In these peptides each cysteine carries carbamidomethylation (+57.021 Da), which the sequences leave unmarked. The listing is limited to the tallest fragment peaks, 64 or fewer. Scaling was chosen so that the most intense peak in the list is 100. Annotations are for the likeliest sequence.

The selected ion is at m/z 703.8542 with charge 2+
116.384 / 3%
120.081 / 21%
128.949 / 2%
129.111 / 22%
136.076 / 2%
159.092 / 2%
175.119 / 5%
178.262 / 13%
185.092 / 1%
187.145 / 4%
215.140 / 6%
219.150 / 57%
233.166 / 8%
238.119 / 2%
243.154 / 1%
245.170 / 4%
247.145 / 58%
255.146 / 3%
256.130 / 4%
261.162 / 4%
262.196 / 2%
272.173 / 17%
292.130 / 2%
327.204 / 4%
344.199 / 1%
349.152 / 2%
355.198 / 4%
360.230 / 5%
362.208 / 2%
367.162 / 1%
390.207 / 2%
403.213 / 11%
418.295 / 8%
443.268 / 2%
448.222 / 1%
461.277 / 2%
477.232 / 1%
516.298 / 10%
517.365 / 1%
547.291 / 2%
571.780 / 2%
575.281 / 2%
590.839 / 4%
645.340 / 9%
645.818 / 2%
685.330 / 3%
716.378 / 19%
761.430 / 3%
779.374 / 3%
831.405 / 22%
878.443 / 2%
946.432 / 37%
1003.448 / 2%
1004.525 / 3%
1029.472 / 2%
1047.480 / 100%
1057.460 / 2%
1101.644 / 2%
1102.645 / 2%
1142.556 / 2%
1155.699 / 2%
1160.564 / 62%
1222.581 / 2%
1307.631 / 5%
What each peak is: {"120.08": "immonium F", "175.12": "y1", "187.15": "internal IT-CO", "215.14": "internal IT", "219.15": "a2", "233.17": "internal FI-CO", "247.15": "b2", "255.15": "y2-NH3", "261.16": "internal FI", "272.17": "y2", "344.20": "internal FIT-H2O", "360.23": "b3", "362.21": "internal FIT", "403.21": "y3", "443.27": "b4-H2O", "461.28": "b4", "477.23": "internal FITD", "516.30": "y4", "571.78": "y10-H2O(2+)", "645.34": "y5", "716.38": "y6", "831.41": "y7", "946.43": "y8", "1029.47": "y9-H2O", "1047.48": "y9", "1142.56": "y10-H2O", "1160.56": "y10", "1307.63": "y11"}
Proposed peptide: VFITDDAELMPR (0.99)
Mods: none | Formula: C62H99N15O20S | Mass error: +1.9 ppm | Cleavages seen: 11 of 11 | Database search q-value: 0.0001 | From protein: Chaperone protein HtpG (htpG, Q2JZH2) | Taxon: Rhizobium etli | Precursor neutral mass: 1405.694 Da

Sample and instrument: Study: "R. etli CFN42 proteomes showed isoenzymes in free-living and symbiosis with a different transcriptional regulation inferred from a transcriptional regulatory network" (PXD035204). The sample was taken from Rhizobium etli CFN 42. Sample conditions: strain: CFN42; material: free-living cells; setting: free-living culture; time: 6 h growth; medium: minimal medium with ammonium chloride and succinate. Digestion enzyme: trypsin. Mass spectrometer: LTQ. Fragmentation method: HCD.